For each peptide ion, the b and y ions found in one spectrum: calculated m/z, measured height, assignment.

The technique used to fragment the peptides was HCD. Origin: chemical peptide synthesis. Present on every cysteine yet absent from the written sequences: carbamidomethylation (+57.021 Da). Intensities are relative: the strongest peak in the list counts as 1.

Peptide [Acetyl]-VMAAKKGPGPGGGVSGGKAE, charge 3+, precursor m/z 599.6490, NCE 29
-----
148.060 0.33 "y1"
219.098 0.43 "y2"
273.127 0.93 "b2"
344.164 0.83 "b3"
347.193 0.15 "y3"
404.214 0.07 "y4"
415.201 0.24 "b4"
458.230 0.27 "y11^2+"
461.235 0.17 "y5"
518.784 0.08 "b11^2+"
535.267 0.27 "y13^2+"
543.296 0.13 "b5"
548.267 0.37 "y6"
563.778 0.08 "y14^2+"
627.826 0.29 "y15^2+"
647.336 0.07 "y7"
668.856 0.08 "b15^2+"
691.873 0.43 "y16^2+"
697.366 0.19 "b16^2+"
704.357 0.09 "y8"
725.877 0.37 "b17^2+"
727.392 0.74 "y17^2+"
728.412 0.26 "b7"
761.379 0.09 "y9"
762.910 1.00 "y18^2+"
789.925 0.48 "b18^2+"
818.400 0.12 "y10"
825.465 0.23 "b8"
828.430 0.62 "y19^2+"
882.487 0.10 "b9"
915.453 0.15 "y11"
972.474 0.07 "y12"
979.539 0.07 "b10"
1036.561 0.13 "b11"
1069.527 0.09 "y13"
1126.549 0.20 "y14"
-----

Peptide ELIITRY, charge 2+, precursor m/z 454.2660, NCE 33
-----
182.081 0.14 "y1"
243.134 0.17 "b2"
276.661 0.01 "y4^2+"
333.203 0.01 "y5^2+"
338.182 0.05 "y2"
356.218 0.01 "b3"
439.230 0.65 "y3"
552.314 1.00 "y4"
665.398 0.63 "y5"
778.482 0.02 "y6"
-----

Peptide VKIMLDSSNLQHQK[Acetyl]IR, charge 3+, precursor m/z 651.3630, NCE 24
-----
175.119 0.02 "y1"
228.171 0.18 "b2"
341.255 0.07 "b3"
362.217 0.01 "y5^2+"
458.309 0.02 "y3"
472.295 0.03 "b4"
583.325 0.01 "y9^2+"
585.379 0.02 "b5"
586.367 0.03 "y4"
626.841 0.10 "y10^2+"
683.861 0.01 "b12^2+"
684.355 0.15 "y11^2+"
700.406 0.01 "b6"
723.426 0.04 "y5"
740.897 0.21 "y12^2+"
806.417 0.48 "y13^2+"
851.485 0.02 "y6"
862.959 1.00 "y14^2+"
889.485 0.01 "b15^2+"
927.007 0.02 "y15^2+"
-----

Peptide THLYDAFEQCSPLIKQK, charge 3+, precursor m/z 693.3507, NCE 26
-----
147.113 0.08 "y1"
239.114 0.65 "b2"
275.171 0.09 "y2"
351.166 0.01 "b6^2+"
352.198 0.24 "b3"
363.747 0.12 "y6^2+"
403.266 0.25 "y3"
407.263 0.08 "y7^2+"
424.701 0.03 "b7^2+"
487.279 0.07 "y8^2+"
489.222 0.10 "b8^2+"
515.261 0.05 "b4"
516.350 0.08 "y4"
551.308 0.09 "y9^2+"
553.251 0.04 "b9^2+"
615.829 0.05 "y10^2+"
629.434 0.03 "y5"
630.288 0.08 "b5"
633.266 0.04 "b10^2+"
676.782 0.02 "b11^2+"
689.363 0.07 "y11^2+"
701.325 0.31 "b6"
724.882 0.14 "y12^2+"
725.309 0.01 "b12^2+"
726.487 0.41 "y6"
781.851 0.02 "b13^2+"
782.395 0.13 "y13^2+"
813.519 0.26 "y7"
838.393 0.01 "b14^2+"
848.394 0.27 "b7"
863.927 0.47 "y14^2+"
920.469 1.00 "y15^2+"
966.470 0.03 "b16^2+"
973.550 0.23 "y8"
977.436 0.25 "b8"
988.999 0.02 "y16^2+"
1101.609 0.08 "y9"
1105.495 0.09 "b9"
1230.651 0.04 "y10"
1265.526 0.03 "b10"
1352.558 0.03 "b11"
1377.719 0.01 "y11"
1562.694 0.02 "b13"
-----

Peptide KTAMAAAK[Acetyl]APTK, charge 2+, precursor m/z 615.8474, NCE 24
-----
147.113 0.12 "y1"
230.150 0.29 "b2"
248.160 0.04 "y2"
301.187 0.12 "b3"
345.213 0.51 "y3"
416.250 0.30 "y4"
432.228 0.25 "b4"
443.744 0.01 "b9^2+"
465.758 0.03 "y9^2+"
503.265 0.28 "b5"
542.795 0.06 "b11^2+"
551.800 0.05 "y11^2+"
574.302 0.26 "b6"
586.356 0.26 "y5"
645.339 0.15 "b7"
657.393 0.47 "y6"
728.430 0.73 "y7"
799.467 0.69 "y8"
815.444 0.19 "b8"
886.482 0.40 "b9"
930.508 0.35 "y9"
983.534 0.02 "b10"
1001.545 0.77 "y10"
1084.582 0.20 "b11"
1102.593 1.00 "y11"
-----